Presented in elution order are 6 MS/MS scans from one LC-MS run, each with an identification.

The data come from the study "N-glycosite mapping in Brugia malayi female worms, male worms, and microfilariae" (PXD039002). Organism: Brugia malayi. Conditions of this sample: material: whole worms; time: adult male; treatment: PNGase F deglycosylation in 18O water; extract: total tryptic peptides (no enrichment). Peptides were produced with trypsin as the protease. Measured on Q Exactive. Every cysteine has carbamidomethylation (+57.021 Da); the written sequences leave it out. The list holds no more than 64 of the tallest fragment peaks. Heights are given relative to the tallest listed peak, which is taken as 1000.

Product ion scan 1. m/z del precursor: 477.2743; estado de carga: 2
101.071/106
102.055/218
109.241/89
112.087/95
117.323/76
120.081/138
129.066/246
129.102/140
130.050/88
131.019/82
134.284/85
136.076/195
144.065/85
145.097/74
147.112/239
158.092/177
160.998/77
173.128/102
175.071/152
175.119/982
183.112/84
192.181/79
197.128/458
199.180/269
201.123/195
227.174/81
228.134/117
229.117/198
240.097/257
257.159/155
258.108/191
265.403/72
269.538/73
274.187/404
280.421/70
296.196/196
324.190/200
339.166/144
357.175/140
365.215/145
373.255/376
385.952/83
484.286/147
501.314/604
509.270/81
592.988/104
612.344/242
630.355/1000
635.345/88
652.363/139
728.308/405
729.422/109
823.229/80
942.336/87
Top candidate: [Gln->pyro-Glu]-QLVEQVVR (0.99)
Chemical formula: C42H72N12O13
Precursor error: -0.1 ppm
Fragment matches:
101.07: imm. Q
102.06: imm. E
112.09: imm. R-NH3
158.09: y1-NH3
175.12: y1
197.13: a2
201.12: VE-CO internal
228.13: QV internal
229.12: VE internal
240.10: EQ-H2O internal
257.16: y2-NH3
258.11: EQ internal
274.19: y2
296.20: a3
324.19: b3
339.17: VEQ-H2O internal
357.18: VEQ internal
365.22: y6^2
373.26: y3
484.29: y4-NH3
501.31: y4
612.34: y5-H2O
630.36: y5
729.42: y6

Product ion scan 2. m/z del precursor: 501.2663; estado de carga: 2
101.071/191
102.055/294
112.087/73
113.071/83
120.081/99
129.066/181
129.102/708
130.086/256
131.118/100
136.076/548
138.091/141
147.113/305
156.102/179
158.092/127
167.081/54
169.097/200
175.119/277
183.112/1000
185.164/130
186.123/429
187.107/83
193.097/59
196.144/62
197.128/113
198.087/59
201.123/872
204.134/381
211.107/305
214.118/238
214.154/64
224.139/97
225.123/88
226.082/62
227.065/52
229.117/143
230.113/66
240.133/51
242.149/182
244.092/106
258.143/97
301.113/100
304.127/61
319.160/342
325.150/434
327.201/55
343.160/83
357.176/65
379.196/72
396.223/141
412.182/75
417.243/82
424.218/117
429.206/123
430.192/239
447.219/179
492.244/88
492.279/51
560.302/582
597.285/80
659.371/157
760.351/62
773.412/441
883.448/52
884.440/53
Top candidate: EVNVLQDGK (0.99)
Chemical formula: C42H72N12O16
Precursor error: -0.9 ppm
Protein's organism: Brugia malayi
Fragment matches:
101.07: imm. Q
102.06: a1
129.10: y1-H2O
130.09: y1-NH3
147.11: y1
186.12: y2-H2O
187.11: y2-NH3
201.12: a2
204.13: y2
211.11: b2-H2O
214.12: VN internal
214.15: LQ-CO internal
229.12: b2
242.15: LQ internal
244.09: QD internal
301.11: QDG internal
319.16: y3
325.15: b3-H2O
327.20: NVL internal
343.16: b3
357.18: LQD internal
424.22: b4-H2O
429.21: y4-H2O
430.19: y4-NH3
447.22: y4
560.30: y5
659.37: y6
773.41: y7

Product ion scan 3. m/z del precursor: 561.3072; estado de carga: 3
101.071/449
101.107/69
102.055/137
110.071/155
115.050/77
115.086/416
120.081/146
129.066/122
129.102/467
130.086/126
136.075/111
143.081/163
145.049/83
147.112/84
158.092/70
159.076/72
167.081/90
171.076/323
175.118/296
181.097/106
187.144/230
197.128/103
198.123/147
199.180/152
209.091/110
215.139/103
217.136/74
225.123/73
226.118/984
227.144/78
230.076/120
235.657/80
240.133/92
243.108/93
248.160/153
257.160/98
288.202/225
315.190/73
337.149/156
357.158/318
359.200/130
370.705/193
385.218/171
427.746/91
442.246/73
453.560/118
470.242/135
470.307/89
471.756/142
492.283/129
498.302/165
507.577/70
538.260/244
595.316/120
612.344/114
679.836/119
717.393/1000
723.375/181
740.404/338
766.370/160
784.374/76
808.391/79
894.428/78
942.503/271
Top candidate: KQQINQPQPQMITK (0.99)
Chemical formula: C72H124N22O22S
Precursor error: +1.0 ppm
Protein's organism: Brugia malayi
Fragment matches:
101.07: imm. Q
101.11: a1
120.08: b2-H2O^2
129.10: y1-H2O
130.09: y1-NH3
147.11: y1
240.13: b2-NH3
248.16: y2
257.16: b2
357.16: PQM internal
359.20: y6^2
370.71: b6^2
385.22: b3
470.24: PQMI internal
470.31: a4
471.76: y8^2
492.28: y4
498.30: b4
595.32: b5-NH3
612.34: b5
717.39: y6
723.38: b6-NH3
740.40: b6
942.50: y8

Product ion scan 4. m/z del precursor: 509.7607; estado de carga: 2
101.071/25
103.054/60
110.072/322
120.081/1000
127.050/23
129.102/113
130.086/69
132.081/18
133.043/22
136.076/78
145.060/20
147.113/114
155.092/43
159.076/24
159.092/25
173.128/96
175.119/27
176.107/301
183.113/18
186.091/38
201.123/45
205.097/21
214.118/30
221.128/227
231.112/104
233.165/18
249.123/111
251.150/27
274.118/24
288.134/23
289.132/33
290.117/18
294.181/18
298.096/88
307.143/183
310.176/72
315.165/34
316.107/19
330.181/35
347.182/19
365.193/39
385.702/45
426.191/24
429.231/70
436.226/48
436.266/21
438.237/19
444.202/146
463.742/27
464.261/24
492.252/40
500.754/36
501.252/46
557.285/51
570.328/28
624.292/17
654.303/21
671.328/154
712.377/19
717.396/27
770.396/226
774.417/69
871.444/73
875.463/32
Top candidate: FTVNLHCK (0.99)
Chemical formula: C45H71N13O12S
Precursor error: +0.3 ppm
Protein's organism: Brugia malayi
Fragment matches:
110.07: imm. H
120.08: imm. F
129.10: y1-H2O
130.09: y1-NH3
133.04: imm. C(cam)
147.11: y1
173.13: TV-CO internal
183.11: TV-H2O internal
201.12: TV internal
214.12: VN internal
221.13: a2
231.11: b2-H2O
249.12: b2
251.15: LH internal
289.13: y2-H2O
290.12: y2-NH3
298.10: HC internal
307.14: y2
315.17: TVN internal
330.18: b3-H2O
365.19: NLH internal
385.70: y6^2
426.19: y3-H2O
436.23: y7^2
444.20: y3
464.26: VNLH internal
500.75: parent-H2O^2
501.25: parent-H2O^2 iso1
557.29: y4
654.30: y5-NH3
671.33: y5
712.38: b6
770.40: y6
871.44: y7
Likely co-fragmented peptide: GSTGFFIYK [z=2] - b2 145.06, y2 310.18, y4 570.33, y5 717.40, y6 774.42, y7 875.46

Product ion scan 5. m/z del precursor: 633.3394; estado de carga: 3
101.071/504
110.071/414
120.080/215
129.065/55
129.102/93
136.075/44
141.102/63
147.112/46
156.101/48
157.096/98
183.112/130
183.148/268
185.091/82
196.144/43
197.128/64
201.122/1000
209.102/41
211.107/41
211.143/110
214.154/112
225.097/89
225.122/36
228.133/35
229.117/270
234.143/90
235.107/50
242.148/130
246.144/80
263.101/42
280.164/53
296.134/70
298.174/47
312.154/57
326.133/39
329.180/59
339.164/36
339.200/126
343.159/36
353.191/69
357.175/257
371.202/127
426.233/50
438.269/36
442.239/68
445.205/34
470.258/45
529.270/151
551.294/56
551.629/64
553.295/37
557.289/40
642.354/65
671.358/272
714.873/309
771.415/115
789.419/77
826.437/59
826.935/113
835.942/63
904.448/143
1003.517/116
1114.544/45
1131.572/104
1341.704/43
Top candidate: DLQISPIQVDFISAHSK (0.99)
Chemical formula: C85H136N22O27
Precursor error: +1.0 ppm
Protein's organism: Brugia malayi
Fragment matches:
101.07: imm. Q
110.07: imm. H
120.08: imm. F
129.10: y1-H2O
147.11: y1
157.10: SP-CO internal
183.15: PI-CO internal
185.09: SP internal
201.12: a2
209.10: AH internal
211.11: b2-H2O
211.14: PI internal
214.15: LQ-CO internal
225.10: HS internal
228.13: QV internal
229.12: b2
234.14: y2
235.11: DF-CO internal
242.15: LQ internal
263.10: DF internal
280.16: ISP-H2O internal
296.13: SAH internal
298.17: ISP internal
329.18: a3
339.16: b3-H2O
339.20: PIQ internal
343.16: QVD internal
353.19: y3-H2O
357.18: b3
371.20: y3
426.23: QISP internal
438.27: PIQV internal
442.24: y4
470.26: b4
529.27: y5
553.30: PIQVD internal
557.29: b5
642.35: y6
671.36: y12^2
714.87: y13^2
771.42: y14^2
789.42: y7
826.44: y15-H2O^2
826.94: y15-NH3^2
904.45: y8
1003.52: y9
1114.54: y10-NH3
1131.57: y10
1341.70: y12

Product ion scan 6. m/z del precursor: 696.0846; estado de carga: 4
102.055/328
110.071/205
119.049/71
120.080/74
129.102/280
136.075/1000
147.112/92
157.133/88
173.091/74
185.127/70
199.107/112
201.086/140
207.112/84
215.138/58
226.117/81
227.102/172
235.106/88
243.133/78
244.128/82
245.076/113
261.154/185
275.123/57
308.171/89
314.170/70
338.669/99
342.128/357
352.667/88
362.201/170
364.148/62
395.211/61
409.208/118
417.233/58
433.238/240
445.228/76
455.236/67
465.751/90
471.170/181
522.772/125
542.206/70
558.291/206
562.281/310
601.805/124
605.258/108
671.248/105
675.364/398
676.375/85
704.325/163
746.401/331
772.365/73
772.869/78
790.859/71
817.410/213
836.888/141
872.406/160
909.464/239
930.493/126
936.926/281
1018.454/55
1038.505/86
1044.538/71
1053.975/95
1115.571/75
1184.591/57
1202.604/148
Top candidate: GIHHCVILNASPEDEAEYALEATNK (0.99)
Chemical formula: C119H185N33O42S
Precursor error: +0.6 ppm
Fragment matches:
102.06: imm. E
110.07: imm. H
129.10: y1-H2O
136.08: imm. Y
147.11: y1
157.13: AL-CO internal
173.09: y3-NH3^2
185.13: AL internal
199.11: PE-CO internal
201.09: EA internal
207.11: YA-CO internal
215.14: LE-CO internal
227.10: PE internal
235.11: YA internal
243.13: LE internal
244.13: y2-NH3
245.08: ED internal
261.15: y2
275.12: HH internal
308.17: b3
314.17: ALE internal
342.13: PED internal
352.67: b6^2
362.20: y3
364.15: AEY internal
409.21: b7^2
417.23: a4
433.24: y4
445.23: b4
455.24: y8^2
465.75: b8^2
471.17: PEDE internal
522.77: b9^2
542.21: PEDEA internal
558.29: b10^2
562.28: y5
601.81: b11^2
605.26: b5
671.25: PEDEAE internal
675.36: y6
704.33: b6
746.40: y7
772.37: b14^2
772.87: b14^2 iso1
817.41: b7
836.89: b15^2
872.41: b16^2
909.46: y8
930.49: b8
936.93: b17^2
1018.45: b18^2
1038.51: y9
1044.54: b9
1053.98: b19^2
1115.57: b10
1184.59: b11-H2O
1202.60: b11